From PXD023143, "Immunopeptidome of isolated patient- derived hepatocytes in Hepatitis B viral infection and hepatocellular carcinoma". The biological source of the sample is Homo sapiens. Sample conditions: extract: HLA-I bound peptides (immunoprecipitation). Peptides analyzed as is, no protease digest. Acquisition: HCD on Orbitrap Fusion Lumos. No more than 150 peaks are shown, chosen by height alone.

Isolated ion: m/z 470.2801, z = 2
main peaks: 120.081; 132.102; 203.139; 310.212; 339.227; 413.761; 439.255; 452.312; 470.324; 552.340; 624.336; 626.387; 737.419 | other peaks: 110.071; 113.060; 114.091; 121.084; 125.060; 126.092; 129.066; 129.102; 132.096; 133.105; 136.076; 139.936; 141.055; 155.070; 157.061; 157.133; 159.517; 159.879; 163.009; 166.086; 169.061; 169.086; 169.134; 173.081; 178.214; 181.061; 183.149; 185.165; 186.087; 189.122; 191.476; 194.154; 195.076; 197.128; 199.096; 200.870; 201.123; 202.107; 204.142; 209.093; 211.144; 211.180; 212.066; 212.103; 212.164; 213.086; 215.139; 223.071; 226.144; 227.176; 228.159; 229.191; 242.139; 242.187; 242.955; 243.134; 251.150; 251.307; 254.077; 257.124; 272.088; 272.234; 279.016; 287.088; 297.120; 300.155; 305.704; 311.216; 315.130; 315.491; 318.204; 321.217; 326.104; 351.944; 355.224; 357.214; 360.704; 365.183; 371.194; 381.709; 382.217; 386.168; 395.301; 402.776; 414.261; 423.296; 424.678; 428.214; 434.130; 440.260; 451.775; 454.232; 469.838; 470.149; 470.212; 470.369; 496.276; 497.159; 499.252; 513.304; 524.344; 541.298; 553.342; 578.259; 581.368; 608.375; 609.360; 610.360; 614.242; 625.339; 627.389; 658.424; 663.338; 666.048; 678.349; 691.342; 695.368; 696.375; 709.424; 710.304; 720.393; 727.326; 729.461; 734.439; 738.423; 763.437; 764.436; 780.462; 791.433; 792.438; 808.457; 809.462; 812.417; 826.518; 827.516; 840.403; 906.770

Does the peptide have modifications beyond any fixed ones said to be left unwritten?
No modification to report.

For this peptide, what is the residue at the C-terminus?
It is leucine or isoleucine (L/I).

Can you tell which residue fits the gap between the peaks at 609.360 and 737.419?
The residue matching the gap of 128.059 is glutamine (Q), residue mass 128.059.

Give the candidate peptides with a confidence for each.
LPVLEGQAL
Confidence: very strong

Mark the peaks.
- y1-H2O, 114.09
- y1, 132.10
- y1+i, 133.11
- a2, 183.15
- y2, 203.14
- y2+i, 204.14
- b2, 211.14
- int GQA, 257.12
- int EGQ-H2O, 297.12
- int LEG, 300.16
- b3, 310.21
- b3+i, 311.22
- int EGQ, 315.13
- y4-NH3, 371.19
- int EGQA, 386.17
- a4, 395.30
- b4, 423.30
- int LEGQ, 428.21
- int PVLE, 439.26
- int PVLE+i, 440.26
- int PVLEG, 496.28
- y5-H2O, 499.25
- a5, 524.34
- b5, 552.34
- b5+i, 553.34
- a6, 581.37
- b6, 609.36
- b6+i, 610.36
- int PVLEGQ, 624.34
- int PVLEGQ+i, 625.34
- a7, 709.42
- b7-NH3, 720.39
- b7, 737.42
- b7+i, 738.42
- a8, 780.46
- b8-NH3, 791.43
- b8-NH3+i, 792.44
- b8, 808.46
- b8+i, 809.46

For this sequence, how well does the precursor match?
Against the calculated m/z of 470.2791, the error is +2.1 ppm.

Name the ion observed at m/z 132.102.
m/z 132.102 = y1; the last residue (L), charge 1+.

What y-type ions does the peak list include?
y1 and y2.